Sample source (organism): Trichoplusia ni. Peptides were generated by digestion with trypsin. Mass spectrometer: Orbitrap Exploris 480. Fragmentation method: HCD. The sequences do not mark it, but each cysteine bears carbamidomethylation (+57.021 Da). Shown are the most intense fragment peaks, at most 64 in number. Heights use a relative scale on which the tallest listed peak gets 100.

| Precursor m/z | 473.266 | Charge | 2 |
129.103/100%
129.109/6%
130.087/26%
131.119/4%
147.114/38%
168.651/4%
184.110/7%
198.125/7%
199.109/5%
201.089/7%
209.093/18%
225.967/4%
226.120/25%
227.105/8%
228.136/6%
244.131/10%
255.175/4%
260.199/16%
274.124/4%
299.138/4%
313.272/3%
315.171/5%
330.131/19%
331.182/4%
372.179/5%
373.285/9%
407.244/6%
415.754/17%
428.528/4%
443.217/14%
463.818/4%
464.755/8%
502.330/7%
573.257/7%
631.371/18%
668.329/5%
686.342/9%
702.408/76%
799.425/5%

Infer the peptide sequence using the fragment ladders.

A neutral mass of 944.517 Da follows from the precursor at m/z 473.266 with charge 2+.

y series | from C-terminus | start H2O + H+ (19.018):
y1 147.114: +128.096 = K
y2 260.199: +113.085 = L/I
y3 373.285: +113.086 = L/I
y4 502.330: +129.045 = E
y5 631.371: +129.041 = E
y6 702.408: +71.037 = A
From the last y ion to the whole peptide (MH+): 243.12 = a gap that may be D + K, or G + W, or R + S (this step gives no order)

b ladder, read from the N-terminal end, beginning with a proton (1.007):
b2 244.131: +243.124 = a gap that may be D + K, or R + S (this step gives no order)
b3 315.171: +71.040 = A
b5 573.257: +258.086 = a gap consistent with E + E
b6 686.342: +113.085 = L/I
b7 799.425: +113.083 = L/I
The whole peptide (MH+ - H2O) lies 128.09 above the last b ion, matching K

Together the steps give <gap 243.124>AEELLK, with each open stretch written as its mass. Mass does not tell L from I, so L stands for either.

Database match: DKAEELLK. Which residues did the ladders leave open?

- DK: calculated 243.122, observed 243.124
Peptide mass: 944.518 Da (calculated).

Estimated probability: 0.99
Assigned peaks: 129.103 y1-18, 130.087 y1-17, 147.114 y1, 201.089 AE internal, 226.120 b2-18, 227.105 b2-17, 244.131 b2, 260.199 y2, 315.171 b3, 330.131 AEE internal, 372.179 EEL internal, 373.285 y3, 407.244 y7-17^2+, 415.754 y7^2+, 443.217 AEEL internal, 464.755 precursor-17^2+, 502.330 y4, 573.257 b5, 631.371 y5, 668.329 b6-18, 686.342 b6, 702.408 y6, 799.425 b7